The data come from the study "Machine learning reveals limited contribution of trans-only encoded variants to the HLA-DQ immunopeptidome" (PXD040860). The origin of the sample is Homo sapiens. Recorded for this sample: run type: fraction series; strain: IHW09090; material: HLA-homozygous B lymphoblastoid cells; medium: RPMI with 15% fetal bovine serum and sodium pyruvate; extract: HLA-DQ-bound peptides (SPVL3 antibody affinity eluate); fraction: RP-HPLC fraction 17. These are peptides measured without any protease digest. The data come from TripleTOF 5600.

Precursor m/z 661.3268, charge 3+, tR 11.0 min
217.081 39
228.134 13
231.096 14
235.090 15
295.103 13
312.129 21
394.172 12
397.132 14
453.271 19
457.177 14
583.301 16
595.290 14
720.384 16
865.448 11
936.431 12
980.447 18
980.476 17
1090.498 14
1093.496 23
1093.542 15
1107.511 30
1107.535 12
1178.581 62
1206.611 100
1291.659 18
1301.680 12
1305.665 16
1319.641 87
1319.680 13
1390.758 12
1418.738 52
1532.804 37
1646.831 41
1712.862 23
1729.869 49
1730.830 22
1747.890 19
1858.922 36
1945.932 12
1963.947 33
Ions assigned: 235.090 (y(2) +ES), 720.384 (b(6)), 1107.511 (b(11)), 1206.611 (b(12) +V), 1319.680 (b(13) +I), 1418.738 (b(14) +V), 1532.804 (b(15) +N), 1646.831 (b(16) +N), 1747.890 (b(17) +T), 217.081 (y(2)-18), 1090.498 (b(11)-17), 595.290 (b(12)-17^2), 1301.680 (b(13)-18), 1729.869 (b(17)-18), 1730.830 (b(17)-17), 865.448 (b(17)-18^2), 1858.922 (b(18)-18), 1390.758 (a(14)), 228.134 (internal LN)
Shortlist:
1. [Acetyl]-ALNKNHSEGGGVIVNNTES 75%
2. ALNK[Acetyl]NHSEGGGVIVNNTES 10%
These differ only in where the modification sits.
Precursor neutral mass: 1980.959 Da